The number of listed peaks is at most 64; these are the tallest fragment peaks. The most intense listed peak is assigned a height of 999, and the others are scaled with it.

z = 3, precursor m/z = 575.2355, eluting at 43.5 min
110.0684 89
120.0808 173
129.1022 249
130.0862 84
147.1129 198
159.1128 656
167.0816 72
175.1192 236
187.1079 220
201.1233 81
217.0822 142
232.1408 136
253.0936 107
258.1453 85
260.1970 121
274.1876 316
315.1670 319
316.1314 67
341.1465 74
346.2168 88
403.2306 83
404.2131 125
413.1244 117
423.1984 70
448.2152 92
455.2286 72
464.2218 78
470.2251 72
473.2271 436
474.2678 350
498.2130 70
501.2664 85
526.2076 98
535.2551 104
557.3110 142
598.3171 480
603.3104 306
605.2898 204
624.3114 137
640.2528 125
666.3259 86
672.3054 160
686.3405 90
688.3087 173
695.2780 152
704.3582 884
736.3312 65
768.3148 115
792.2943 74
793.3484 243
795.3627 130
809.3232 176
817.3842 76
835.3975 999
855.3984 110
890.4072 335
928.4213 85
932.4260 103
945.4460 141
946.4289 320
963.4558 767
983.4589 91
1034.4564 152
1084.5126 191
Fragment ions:
120.0808 → imm F
175.1192 → y1
232.1408 → y2
253.0936 → b2
413.1244 → b3
448.2152 → y4
498.2130 → a4
526.2076 → b4
640.2528 → b5
695.2780 → y6
768.3148 → b6
792.2943 → y7-17
809.3232 → y7
ID: DHC[Carbamidomethyl]LNQFNSC[Carbamidomethyl]TDGR
Confidence in the match: 90%
Modifications: carbamidomethylation on C3 and carbamidomethylation on C10; Molecular formula: C67H102N24O26S2; Mass error: +0.5 ppm; Bond coverage: 10 of 13; Neutral mass: 1722.685 Da; Residues the ladder does not order: D1-H2, S9-C10, T11-D12
Apparently also in the isolation window: SVQMTEAEVR, charge 2, m/z 575.28; its peaks: b2 187.1079, y2 274.1876, b3 315.1670, y3 403.2306, y4 474.2678, y5 603.3104, y6 704.3582, y7 835.3975, y8 963.4558

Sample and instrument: Recorded for this sample: organism: Cuerna striata; material: spermatostyles (pooled from several males); extract: SDS-PAGE gel slice, in-gel tryptic digest; fraction: gel slice 3. Enzyme: trypsin. Run on Orbitrap Fusion Lumos.